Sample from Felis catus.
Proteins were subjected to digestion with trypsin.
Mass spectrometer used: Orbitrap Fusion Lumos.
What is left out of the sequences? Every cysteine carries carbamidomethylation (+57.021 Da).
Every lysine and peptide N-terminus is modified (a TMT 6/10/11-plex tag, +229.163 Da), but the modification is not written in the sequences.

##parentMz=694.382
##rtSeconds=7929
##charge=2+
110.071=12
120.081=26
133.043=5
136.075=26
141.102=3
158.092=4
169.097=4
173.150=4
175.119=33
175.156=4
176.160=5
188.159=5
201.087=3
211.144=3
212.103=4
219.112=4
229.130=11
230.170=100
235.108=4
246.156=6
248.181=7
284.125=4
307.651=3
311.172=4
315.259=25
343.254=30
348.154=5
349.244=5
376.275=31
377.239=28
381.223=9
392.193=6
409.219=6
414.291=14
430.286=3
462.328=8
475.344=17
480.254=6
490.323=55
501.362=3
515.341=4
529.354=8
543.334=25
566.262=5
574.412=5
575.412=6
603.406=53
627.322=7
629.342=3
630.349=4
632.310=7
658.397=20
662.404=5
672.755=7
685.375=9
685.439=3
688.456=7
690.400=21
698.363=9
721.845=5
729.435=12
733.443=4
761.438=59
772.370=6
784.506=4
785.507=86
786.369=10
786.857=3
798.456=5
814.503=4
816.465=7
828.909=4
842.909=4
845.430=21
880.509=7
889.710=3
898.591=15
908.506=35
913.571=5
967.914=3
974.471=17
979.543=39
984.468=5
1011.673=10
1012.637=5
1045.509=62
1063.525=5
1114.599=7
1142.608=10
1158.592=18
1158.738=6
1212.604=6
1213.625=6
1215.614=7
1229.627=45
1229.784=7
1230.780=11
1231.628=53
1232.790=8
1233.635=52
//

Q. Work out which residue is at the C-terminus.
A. Arginine, R.

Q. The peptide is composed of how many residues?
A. Peptide length = 10 residues.

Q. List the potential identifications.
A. IAEFAFAYAR
Match probability: 99%

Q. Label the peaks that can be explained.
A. 120.081 is Imm-F; 136.075 is Imm-Y; 158.092 is y1-NH3; 175.119 is y1; 229.130 is y2-NH3; 230.170 is tag ion; 246.156 is y2; 315.259 is a1; 343.254 is b1; 348.154 is internal-AEF; 392.193 is y3-NH3; 409.219 is y3; 414.291 is b2; 480.254 is y4; 515.341 is a3; 543.334 is b3; 627.322 is y5; 662.404 is a4; 685.375 is precursor-H2O^2+; 690.400 is b4; 698.363 is y6; 733.443 is a5; 761.438 is b5; 845.430 is y7; 880.509 is a6; 908.506 is b6; 974.471 is y8; 979.543 is b7; 1045.509 is y9; 1142.608 is b8
Further peaks fit a co-eluting peptide: FIIPNVVK [z=2] - 376.275 is y1; 475.344 is y2; 490.323 is b2; 574.412 is y3; 603.406 is b3; 688.456 is y4; 785.507 is y5; 814.503 is b5; 898.591 is y6; 913.571 is b6; 1011.673 is y7; 1012.637 is b7